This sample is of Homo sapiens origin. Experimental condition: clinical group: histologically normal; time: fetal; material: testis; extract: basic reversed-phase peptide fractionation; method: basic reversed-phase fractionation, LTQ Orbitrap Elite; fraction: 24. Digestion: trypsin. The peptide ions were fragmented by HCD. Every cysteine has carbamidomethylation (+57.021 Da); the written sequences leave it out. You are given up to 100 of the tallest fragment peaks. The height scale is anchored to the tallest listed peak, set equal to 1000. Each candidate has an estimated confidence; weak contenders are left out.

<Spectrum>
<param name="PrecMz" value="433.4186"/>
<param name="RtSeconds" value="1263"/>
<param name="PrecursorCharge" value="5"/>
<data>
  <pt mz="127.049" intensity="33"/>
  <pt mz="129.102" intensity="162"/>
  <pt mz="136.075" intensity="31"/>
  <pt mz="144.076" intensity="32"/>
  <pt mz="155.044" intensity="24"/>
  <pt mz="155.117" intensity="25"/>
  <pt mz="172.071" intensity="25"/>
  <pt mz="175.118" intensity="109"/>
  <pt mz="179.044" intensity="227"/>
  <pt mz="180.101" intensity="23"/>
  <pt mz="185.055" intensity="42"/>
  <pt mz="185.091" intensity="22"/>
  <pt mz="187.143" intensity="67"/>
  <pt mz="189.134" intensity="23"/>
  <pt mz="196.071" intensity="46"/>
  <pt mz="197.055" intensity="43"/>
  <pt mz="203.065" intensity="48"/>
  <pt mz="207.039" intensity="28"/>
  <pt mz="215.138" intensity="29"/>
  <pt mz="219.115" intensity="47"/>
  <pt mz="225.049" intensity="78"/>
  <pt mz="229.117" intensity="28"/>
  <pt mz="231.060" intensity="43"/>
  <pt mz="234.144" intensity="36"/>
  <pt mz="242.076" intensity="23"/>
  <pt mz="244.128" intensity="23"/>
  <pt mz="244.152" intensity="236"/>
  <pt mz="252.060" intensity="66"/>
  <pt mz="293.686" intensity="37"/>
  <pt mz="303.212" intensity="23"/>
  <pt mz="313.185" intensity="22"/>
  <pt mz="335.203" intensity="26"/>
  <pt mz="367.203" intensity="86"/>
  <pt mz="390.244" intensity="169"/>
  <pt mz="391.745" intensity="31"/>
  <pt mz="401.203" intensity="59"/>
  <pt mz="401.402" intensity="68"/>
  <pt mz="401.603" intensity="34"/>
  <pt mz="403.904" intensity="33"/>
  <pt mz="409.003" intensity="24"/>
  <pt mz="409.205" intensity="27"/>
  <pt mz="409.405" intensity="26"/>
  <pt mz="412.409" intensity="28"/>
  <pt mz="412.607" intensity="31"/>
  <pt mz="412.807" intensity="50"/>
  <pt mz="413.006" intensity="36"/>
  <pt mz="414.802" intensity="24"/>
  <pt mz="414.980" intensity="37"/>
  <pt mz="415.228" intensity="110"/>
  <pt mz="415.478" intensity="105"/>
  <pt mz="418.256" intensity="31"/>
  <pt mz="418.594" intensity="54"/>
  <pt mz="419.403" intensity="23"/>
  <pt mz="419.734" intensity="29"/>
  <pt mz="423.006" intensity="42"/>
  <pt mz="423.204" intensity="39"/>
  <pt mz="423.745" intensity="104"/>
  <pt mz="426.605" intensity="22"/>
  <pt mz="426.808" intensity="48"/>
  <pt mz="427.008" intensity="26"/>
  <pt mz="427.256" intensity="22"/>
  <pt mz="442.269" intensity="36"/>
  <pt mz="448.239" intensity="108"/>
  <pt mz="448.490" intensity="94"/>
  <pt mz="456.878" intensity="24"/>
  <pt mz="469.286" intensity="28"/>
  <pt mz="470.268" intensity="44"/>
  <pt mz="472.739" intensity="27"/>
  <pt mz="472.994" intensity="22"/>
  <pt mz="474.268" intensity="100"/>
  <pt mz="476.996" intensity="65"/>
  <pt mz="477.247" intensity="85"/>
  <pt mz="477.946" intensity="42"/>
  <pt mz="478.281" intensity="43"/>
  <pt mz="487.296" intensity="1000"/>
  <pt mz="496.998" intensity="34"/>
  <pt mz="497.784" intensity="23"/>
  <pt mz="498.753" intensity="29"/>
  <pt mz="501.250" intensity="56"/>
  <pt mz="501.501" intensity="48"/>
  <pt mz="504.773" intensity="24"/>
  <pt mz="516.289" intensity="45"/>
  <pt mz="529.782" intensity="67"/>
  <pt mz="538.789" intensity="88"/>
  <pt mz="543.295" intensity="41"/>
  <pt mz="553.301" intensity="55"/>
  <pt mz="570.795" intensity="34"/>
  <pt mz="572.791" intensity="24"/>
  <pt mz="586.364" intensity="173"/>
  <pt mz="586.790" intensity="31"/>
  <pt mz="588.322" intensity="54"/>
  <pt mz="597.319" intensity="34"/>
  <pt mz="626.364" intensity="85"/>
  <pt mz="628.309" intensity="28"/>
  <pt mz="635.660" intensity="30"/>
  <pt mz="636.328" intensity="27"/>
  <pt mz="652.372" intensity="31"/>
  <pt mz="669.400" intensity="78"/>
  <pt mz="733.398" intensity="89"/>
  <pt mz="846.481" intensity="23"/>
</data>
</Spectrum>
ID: NGSDDQDKKVETLM(ox)VPSKR
Probability correct: 99%
Formula: C88H151N27O34S | Monoisotopic mass: 2162.0637 Da | Mass error: -3.3 ppm | Matched intensity: 55% | From protein: Kinectin (KTN1, Q86UP2) | Measured neutral mass: 2162.057 Da
Peak assignments:
144.076	a2
155.044	b2-NH3
172.071	b2
175.118	y1
185.055	int. SD-H2O
185.091	int. PS
187.143	int. TL-CO
203.065	int. SD
215.138	int. TL
229.117	int. VE
231.060	int. DD
242.076	b3-NH3
244.128	int. DK
244.152	y4^2+
293.686	y5^2+
303.212	y2
313.185	int. PSK
335.203	y6-CH4SO^2+
367.203	y6^2+
390.244	y3
391.745	y7-CH4SO^2+
415.228	y7-NH3^2+
423.745	y7^2+
442.269	y8-CH4SO^2+
469.286	y4-H2O
470.268	y4-NH3
474.268	y8^2+
477.946	y12^3+
478.281	y12^3+ 13C
487.296	y4
516.289	y13^3+
529.782	y9-H2O^2+
538.789	y9^2+
586.364	y5
588.322	y10^2+
597.319	y15^3+
635.660	y16^3+
652.372	y11^2+
669.400	y6-CH4SO
733.398	y6
846.481	y7